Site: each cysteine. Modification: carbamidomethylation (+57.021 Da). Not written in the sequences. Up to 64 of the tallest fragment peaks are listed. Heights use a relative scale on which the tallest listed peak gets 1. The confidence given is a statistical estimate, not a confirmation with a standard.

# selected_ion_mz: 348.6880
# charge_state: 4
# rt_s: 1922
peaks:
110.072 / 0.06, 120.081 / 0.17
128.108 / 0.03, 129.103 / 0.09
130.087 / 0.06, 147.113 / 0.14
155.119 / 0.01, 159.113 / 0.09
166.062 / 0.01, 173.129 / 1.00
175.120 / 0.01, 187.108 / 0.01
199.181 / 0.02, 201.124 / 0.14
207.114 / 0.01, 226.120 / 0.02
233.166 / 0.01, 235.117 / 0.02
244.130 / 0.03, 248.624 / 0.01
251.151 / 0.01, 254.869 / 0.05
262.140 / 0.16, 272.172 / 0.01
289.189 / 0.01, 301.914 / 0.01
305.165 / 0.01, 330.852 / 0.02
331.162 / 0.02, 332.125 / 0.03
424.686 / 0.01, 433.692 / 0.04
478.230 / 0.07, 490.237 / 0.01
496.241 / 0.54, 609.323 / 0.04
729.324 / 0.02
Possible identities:
1. LSVLIHNSDEHK [confident, 99%]
PTMs: none; Elemental formula: C60H98N18O20; Calculated mass: 1390.7205 Da; Share of listed intensity explained: 56%; Bonds covered: 6 of 11; From protein: Structural maintenance of chromosomes protein 4 (SMC4, Q9NTJ3); Residues: 142-153; Species: Homo sapiens; Residues whose order the peaks leave open: L1-S2, V3-L4, N7-D9, E10-H11
Assigned peaks: 173.129 [a2], 147.113 [y1], 201.124 [b2], 129.103 [y1-H2O], 159.113 [internal SV-CO], 130.087 [y1-NH3], 110.072 [imm(H)], 433.692 [y7(2+)], 729.324 [y6], 207.114 [y3(2+)], 251.151 [internal IH], 424.686 [y7-H2O(2+)], 187.108 [internal SV], 490.237 [y8(2+)]

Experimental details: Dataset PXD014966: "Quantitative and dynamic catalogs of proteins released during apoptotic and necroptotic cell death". Taxonomy: Homo sapiens. Experimental condition: time: 7 h; method: label-free. Protease: trypsin. Method used for fragmentation: HCD.